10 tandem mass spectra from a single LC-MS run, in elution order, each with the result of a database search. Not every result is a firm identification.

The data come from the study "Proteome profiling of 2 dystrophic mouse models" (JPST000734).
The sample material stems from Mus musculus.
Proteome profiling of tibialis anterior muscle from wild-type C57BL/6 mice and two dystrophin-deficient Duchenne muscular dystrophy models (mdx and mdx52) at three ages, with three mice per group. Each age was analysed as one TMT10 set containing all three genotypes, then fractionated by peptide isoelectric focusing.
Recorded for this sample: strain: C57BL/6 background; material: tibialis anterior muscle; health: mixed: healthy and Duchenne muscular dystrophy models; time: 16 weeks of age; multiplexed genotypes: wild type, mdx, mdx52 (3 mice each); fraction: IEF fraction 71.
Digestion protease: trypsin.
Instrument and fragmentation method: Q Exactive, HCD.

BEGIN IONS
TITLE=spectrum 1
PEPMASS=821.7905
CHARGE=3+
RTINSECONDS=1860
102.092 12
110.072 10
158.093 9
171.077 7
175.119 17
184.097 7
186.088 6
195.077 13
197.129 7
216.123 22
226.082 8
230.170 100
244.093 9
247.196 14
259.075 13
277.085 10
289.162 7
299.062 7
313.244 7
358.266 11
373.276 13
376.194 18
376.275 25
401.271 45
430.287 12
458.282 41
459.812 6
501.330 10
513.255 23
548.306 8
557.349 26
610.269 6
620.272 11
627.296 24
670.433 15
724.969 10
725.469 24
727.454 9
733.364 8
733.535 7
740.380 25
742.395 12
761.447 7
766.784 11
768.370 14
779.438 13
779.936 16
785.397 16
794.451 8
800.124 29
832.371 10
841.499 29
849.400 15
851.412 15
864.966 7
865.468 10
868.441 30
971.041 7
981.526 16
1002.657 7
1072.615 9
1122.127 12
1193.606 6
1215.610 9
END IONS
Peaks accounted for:
376.275	y1 +K[TMT6plex]
733.535	y2 +K[TMT6plex]
459.812	y4 2+ +NA
458.282	b1 +[TMT6plex]-K[Succinyl]
557.349	b2 +V
670.433	b3 +L
727.454	b4 +G
841.499	b5 +N
358.266	y1-H2O
430.287	a1
800.124	precursor-CH4SO 3+
230.170	cleaved tag
Proposed peptides: {"[TMT6plex]-K[Succinyl]VLGNPSNEEM[Oxidation]NAK[TMT6plex]K[TMT6plex] via the M+1 peak": "80%", "[TMT6plex]-K[Succinyl]VLGNP[Oxidation]SNEEMNAK[TMT6plex]K[TMT6plex] via the M+1 peak": "5%"}

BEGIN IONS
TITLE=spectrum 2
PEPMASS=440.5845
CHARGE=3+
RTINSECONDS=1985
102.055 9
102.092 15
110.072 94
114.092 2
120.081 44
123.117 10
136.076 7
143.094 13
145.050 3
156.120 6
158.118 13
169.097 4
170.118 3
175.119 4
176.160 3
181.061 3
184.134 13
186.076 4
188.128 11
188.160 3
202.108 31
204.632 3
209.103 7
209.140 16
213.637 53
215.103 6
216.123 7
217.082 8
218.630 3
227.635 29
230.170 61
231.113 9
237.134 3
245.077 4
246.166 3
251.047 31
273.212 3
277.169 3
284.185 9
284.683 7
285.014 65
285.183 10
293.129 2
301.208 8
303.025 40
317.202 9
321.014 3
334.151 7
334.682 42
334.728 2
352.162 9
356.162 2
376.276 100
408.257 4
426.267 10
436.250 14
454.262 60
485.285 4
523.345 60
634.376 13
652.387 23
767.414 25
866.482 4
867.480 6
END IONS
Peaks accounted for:
376.276	y1 +K[TMT6plex]
523.345	y2 +F
652.387	y3 +E
767.414	y4 +D
866.482	y5 +V
301.208	b1 +[TMT6plex]-A
454.262	b2 +H[Oxidation]
227.635	b2 2+
277.169	b3 2+ +V
334.682	b4 2+ +D
634.376	y3-H2O
436.250	b2-H2O
218.630	b2-H2O 2+
273.212	a1
426.267	a2
215.103	int(VD)
217.082	int(DE-CO)
245.077	int(DE)
102.055	imm E
110.072	imm H
120.081	imm F
230.170	cleaved tag
Proposed peptides: {"[TMT6plex]-AH[Oxidation]VDEFK[TMT6plex]": "75%", "anything else": "25%"}

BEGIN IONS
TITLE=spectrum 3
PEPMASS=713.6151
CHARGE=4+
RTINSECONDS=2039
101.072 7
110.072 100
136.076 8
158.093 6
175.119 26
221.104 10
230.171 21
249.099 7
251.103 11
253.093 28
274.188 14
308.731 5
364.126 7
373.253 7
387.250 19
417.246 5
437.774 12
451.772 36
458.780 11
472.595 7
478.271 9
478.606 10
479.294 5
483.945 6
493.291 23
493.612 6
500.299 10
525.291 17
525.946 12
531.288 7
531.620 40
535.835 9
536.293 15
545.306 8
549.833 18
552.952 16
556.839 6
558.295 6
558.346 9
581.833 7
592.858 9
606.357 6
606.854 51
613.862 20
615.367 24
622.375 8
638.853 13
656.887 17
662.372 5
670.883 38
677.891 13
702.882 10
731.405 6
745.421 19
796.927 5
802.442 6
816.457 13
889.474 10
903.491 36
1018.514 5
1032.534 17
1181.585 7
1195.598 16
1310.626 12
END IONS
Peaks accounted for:
175.119	y1 +R
274.188	y2 +V
417.246	y3 +E[Methyl]
545.306	y4 +Q
745.421	y6 +SL
816.457	y7 +A
903.491	y8 +S
1032.534	y9 +E
1195.598	y10 +Y
1310.626	y11 +D
387.250	b3 2+ +[TMT6plex]-GK[TMT6plex]E
451.772	b4 2+ +E
525.291	b5 2+ +M[Oxidation]
581.833	b6 2+ +L
638.853	b7 2+ +N
702.882	b8 2+ +Q
552.952	b10 3+ +HD
158.093	y1-NH3
253.093	int(HD)
101.072	imm Q
110.072	imm H
136.076	imm Y
230.171	cleaved tag
Proposed peptides: {"[TMT6plex]-GK[TMT6plex]EEM[Oxidation]LNQHDYESASLQE[Methyl]VR": "90%"}

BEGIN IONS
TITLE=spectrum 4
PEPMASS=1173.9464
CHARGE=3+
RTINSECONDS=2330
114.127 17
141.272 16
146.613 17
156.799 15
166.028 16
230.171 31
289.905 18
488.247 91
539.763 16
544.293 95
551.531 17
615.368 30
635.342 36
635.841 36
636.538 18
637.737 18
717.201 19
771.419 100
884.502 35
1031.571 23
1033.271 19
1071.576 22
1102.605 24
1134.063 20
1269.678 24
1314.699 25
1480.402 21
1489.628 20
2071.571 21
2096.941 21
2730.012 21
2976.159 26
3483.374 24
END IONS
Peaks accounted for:
488.247	y4
1269.678	y9
635.342	y9 2+
544.293	b4
771.419	b6 +VQ
884.502	b7 +I
1031.571	b8 +F
1102.605	b9 +A
1314.699	b11 +PD
230.171	cleaved tag
635.841	y9 2+ 13C
Proposed peptides: {"[TMT6plex]-GGAEVQIFAPDVPQM[Oxidation]HVIDHTK[TMT6plex]GEPSER via the M+1 peak": "70%", "[TMT6plex]-GGAEVQIFAPDVP[Oxidation]QMHVIDHTK[TMT6plex]GEPSER via the M+1 peak": "10%", "[TMT6plex]-GGAEVQIFAPDVPQMH[Oxidation]VIDHTK[TMT6plex]GEPSER via the M+1 peak": "5%"}

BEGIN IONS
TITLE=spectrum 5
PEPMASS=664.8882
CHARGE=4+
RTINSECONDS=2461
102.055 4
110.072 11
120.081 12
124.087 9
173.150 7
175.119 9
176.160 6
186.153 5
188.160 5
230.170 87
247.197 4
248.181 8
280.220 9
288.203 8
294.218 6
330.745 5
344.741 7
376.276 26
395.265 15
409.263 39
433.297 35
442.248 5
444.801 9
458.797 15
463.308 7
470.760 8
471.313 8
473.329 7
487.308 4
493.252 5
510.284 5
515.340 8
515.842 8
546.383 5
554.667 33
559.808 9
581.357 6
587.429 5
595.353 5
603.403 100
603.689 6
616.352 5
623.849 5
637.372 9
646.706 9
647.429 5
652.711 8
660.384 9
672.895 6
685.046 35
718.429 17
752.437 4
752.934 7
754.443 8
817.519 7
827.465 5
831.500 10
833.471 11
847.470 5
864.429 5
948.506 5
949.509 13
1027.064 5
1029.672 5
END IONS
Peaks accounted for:
376.276	y1 +K[TMT6plex]
433.297	y2 +G
546.383	y3 +I
603.403	y4 +G
718.429	y5 +N[Deamidated]
847.470	y6 +E
587.429	b1 +[TMT6plex]-K[TMT6plex]
294.218	b1 2+
344.741	b2 2+ +T
817.519	b3 +E
409.263	b3 2+
458.797	b4 2+ +V
1029.672	b5 +L
515.340	b5 2+
595.353	b6 2+ +C[Carbamidomethyl]
831.500	b8 2+ +K[TMT6plex]D
554.667	b8 3+
603.689	b9 3+ +F
646.706	b10 3+ +E
1027.064	b11 2+ +N[Deamidated]
685.046	b11 3+
660.384	precursor-NH3 4+
102.055	imm E
120.081	imm F
230.170	cleaved tag
515.842	b5 2+ 13C
Proposed peptides: {"[TMT6plex]-K[TMT6plex]TEVLC[Carbamidomethyl]K[TMT6plex]DFEN[Deamidated]GIGK[TMT6plex] via the M+1 peak": "60%", "[TMT6plex]-K[TMT6plex]TEVLC[Carbamidomethyl]K[TMT6plex]DFEDGIGK[TMT6plex] via the M+1 peak": "30%"}

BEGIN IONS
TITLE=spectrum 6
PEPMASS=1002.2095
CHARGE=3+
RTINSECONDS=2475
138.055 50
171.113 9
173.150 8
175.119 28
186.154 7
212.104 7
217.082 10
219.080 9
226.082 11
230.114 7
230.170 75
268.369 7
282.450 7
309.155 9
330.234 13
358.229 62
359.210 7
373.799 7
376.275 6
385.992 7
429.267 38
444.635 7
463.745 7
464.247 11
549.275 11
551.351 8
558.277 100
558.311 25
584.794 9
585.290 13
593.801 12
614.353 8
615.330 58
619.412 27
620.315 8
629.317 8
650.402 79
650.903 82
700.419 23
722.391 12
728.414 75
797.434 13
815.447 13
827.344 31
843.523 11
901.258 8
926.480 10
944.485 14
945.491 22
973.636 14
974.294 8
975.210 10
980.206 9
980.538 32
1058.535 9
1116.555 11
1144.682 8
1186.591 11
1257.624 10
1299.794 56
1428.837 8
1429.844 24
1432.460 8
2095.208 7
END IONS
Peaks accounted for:
175.119	y1 +R
619.412	y3 +SK[TMT6plex]
973.636	y6 +IQL
551.351	y7 2+ +Q
1299.794	y9 +PT
650.402	y9 2+
1428.837	y10 +E
358.229	b1 +[TMT6plex]-Q
429.267	b2 +A
558.311	b3 +E
615.330	b4 +G
728.414	b5 +L
815.447	b6 +S
944.485	b7 +E
1058.535	b8 +N
1186.591	b10 +GA
1257.624	b11 +A
843.523	y5-NH3
797.434	b6-H2O
926.480	b7-H2O
330.234	a1
700.419	a5
980.206	precursor-CH4SO 3+
171.113	int(GL)
212.104	int(TQ-H2O)
217.082	int(SE)
219.080	int(AM[Oxidation])
230.114	int(TQ)
230.170	cleaved tag
650.903	y9 2+ 13C
945.491	b7 13C
980.538	precursor-CH4SO 3+ 13C
1429.844	y10 13C
Proposed peptides: {"[TMT6plex]-QAEGLSENGAAM[Oxidation]AVEPTQIQLSK[TMT6plex]R via the M+2 peak": "99%"}

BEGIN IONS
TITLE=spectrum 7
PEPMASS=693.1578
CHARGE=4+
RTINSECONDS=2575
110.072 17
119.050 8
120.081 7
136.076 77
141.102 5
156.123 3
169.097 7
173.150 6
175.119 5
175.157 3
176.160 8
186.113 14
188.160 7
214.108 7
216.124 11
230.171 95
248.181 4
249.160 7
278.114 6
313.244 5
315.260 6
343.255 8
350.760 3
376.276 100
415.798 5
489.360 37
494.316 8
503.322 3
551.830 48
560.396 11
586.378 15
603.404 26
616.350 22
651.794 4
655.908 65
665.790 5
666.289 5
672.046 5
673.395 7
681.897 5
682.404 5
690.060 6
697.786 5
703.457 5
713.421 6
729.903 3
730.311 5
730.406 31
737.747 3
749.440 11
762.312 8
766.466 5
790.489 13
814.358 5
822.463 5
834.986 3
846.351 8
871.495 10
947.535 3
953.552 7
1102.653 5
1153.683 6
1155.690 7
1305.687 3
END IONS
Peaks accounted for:
376.276	y1 +K[TMT6plex]
489.360	y2 +L
560.396	y3 +A
703.457	y4 +E[Methyl]
790.489	y5 +S
953.552	y6 +Y
655.908	y7 2+ +K[TMT6plex]
713.421	y8 2+ +D
343.255	b1 +[TMT6plex]-L
350.760	b2 2+ +K[TMT6plex]
494.316	b5 2+ +GTE
1102.653	b6 +D
551.830	b6 2+
616.350	b7 2+ +E
730.406	b9 2+ +LD
315.260	a1
586.378	int(LDK[TMT6plex])
749.440	int(LDK[TMT6plex]Y)
136.076	imm Y
230.171	cleaved tag
Proposed peptides: {"[TMT6plex]-LK[TMT6plex]GTEDELDK[TMT6plex]YSE[Methyl]ALK[TMT6plex]": "90%"}

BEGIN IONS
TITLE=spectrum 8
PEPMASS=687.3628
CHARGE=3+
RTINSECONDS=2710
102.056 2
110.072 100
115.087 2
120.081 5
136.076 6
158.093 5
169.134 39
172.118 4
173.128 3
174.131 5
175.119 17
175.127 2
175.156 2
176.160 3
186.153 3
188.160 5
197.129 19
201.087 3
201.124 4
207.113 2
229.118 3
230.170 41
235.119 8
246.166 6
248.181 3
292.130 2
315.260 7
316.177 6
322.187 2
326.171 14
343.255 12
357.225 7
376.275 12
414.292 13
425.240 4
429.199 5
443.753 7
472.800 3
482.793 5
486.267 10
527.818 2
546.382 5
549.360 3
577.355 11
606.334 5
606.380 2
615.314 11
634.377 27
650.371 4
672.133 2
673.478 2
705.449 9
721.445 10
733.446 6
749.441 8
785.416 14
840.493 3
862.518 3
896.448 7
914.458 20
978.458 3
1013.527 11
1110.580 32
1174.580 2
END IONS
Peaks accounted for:
175.119	y1 +R
978.458	y8
1174.580	y10 +PV
343.255	b1 +[TMT6plex]-L
414.292	b2 +A
577.355	b3 +Y
634.377	b4 +G
733.446	b5 +V
443.753	b6 2+ +H[Oxidation]
606.334	b9 2+ +PVE
158.093	y1-NH3
357.225	y3-CH4SO
486.267	y4-CH4SO
615.314	y5-CH4SO
785.416	y7-CH4SO
914.458	y8-CH4SO
1013.527	y9-CH4SO
1110.580	y10-CH4SO
315.260	a1
549.360	a3
606.380	a4
705.449	a5
292.130	int(AYG)
326.171	int(PVE)
425.240	int(PVEV)
429.199	int(EVAE)
102.056	imm E
110.072	imm H
136.076	imm Y
230.170	cleaved tag
Proposed peptides: {"[TMT6plex]-LAYGVH[Oxidation]PVEVAEEVM[Oxidation]R": "70%", "anything else": "30%"}

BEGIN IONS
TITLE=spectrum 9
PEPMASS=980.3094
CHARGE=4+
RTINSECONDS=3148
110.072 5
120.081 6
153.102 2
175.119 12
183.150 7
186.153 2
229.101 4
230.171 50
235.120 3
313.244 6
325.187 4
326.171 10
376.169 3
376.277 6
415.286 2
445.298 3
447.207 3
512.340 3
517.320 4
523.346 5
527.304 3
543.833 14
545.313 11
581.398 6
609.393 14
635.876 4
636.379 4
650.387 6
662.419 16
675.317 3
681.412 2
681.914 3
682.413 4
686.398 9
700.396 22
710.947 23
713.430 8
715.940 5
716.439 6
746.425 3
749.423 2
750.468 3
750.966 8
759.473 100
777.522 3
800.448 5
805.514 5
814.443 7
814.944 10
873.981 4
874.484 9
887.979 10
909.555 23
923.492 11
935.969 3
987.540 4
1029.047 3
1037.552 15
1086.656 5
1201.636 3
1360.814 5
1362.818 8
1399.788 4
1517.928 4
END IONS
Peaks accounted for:
175.119	y1 +R
713.430	y6
909.555	y8 +PV
662.419	y10 2+ +GK[TMT6plex]
710.947	y11 2+ +P
1517.928	y12 +P
759.473	y12 2+
545.313	b2 +[TMT6plex]-SK[Succinyl]
1086.656	b5 +PSK[TMT6plex]
543.833	b5 2+
635.876	b7 2+ +PS
1399.788	b8 +E
700.396	b8 2+
814.443	b10 2+ +PM
887.979	b11 2+ +F
923.492	b12 2+ +A
1037.552	b14 2+ +LD
750.468	y12-H2O 2+
750.966	y12-NH3 2+
527.304	b2-H2O
1029.047	b14-NH3 2+
517.320	a2
229.101	int(PM)
325.187	int(PLN)
326.171	int(K[Succinyl]P)
376.169	int(PMF)
415.286	int(GK[TMT6plex])
445.298	int(SK[TMT6plex])
447.207	int(PMFA)
512.340	int(PGK[TMT6plex])
609.393	int(PPGK[TMT6plex])
675.317	int(PMFALD)
805.514	int(PPGK[TMT6plex]PV)
120.081	imm F
230.171	cleaved tag
636.379	b7 2+ 13C
814.944	b10 2+ 13C
Proposed peptides: {"[TMT6plex]-SK[Succinyl]PSK[TMT6plex]PSEPMFALDPIDPPGK[TMT6plex]PVPLNITR via the M+2 peak": "90%"}

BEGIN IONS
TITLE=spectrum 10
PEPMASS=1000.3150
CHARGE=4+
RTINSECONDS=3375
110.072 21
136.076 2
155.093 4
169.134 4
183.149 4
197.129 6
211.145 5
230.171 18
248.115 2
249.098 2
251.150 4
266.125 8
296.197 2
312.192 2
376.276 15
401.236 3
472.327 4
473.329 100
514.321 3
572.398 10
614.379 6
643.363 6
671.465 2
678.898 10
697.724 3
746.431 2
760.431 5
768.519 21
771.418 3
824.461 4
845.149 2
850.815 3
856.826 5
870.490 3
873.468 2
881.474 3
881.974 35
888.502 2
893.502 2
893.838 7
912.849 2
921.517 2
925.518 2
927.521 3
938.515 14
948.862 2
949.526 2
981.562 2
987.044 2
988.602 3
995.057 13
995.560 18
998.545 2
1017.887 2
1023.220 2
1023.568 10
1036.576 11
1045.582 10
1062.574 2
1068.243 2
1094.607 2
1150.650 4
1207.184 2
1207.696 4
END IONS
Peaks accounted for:
376.276	y1 +K[TMT6plex]
473.329	y2 +P
572.398	y3 +V
671.465	y4 +V
768.519	y5 +P
988.602	y7 +GY
401.236	b2 +[TMT6plex]-GN
514.321	b3 +L
643.363	b4 +E
771.418	b5 +Q
870.490	b6 +V
614.379	b7 2+ +K[TMT6plex]
678.898	b8 2+ +E
760.431	b9 2+ +Y
824.461	b10 2+ +Q
881.974	b11 2+ +D
938.515	b12 2+ +L
995.057	b13 2+ +L
1045.582	b14 2+ +T
1150.650	b16 2+ +PL
1207.184	b17 2+ +L
850.815	b18 3+ +H
893.502	b19 3+ +Q
873.468	b11-NH3 2+
1036.576	b14-H2O 2+
995.560	precursor-H2O 4+
169.134	int(PV-CO)
183.149	int(PL-CO)
197.129	int(PV)
211.145	int(PL)
251.150	int(LH)
266.125	int(HQ)
296.197	int(PVV)
312.192	int(LTP)
110.072	imm H
136.076	imm Y
230.171	cleaved tag
893.838	b19 3+ 13C
1207.696	b17 2+ 13C
Proposed peptides: {"[TMT6plex]-GNLEQVK[TMT6plex]EYQDLLTPLLHQTTEGYPVVPK[TMT6plex] via the M+1 peak": "99%"}